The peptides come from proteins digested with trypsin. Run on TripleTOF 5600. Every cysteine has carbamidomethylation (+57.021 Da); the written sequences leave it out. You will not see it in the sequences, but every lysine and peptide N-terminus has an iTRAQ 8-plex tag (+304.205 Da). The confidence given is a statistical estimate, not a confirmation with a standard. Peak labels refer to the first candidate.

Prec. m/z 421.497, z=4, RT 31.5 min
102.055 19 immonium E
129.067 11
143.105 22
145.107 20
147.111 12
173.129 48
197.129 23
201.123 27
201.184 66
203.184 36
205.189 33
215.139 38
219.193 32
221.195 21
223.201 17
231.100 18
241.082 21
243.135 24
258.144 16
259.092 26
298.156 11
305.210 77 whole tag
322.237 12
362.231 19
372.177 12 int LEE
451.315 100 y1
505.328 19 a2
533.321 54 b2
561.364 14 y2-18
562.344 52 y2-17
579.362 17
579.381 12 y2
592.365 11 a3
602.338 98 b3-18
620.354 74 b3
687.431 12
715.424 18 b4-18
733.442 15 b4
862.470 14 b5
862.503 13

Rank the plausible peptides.
* DLSLEEIQK, probability 0.99

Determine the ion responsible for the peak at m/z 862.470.
The peak at m/z 862.470 is the ion b5, which here means the first 5 residues (DLSLE), charge 1+.

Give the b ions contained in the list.
b2, b3, b4 and b5.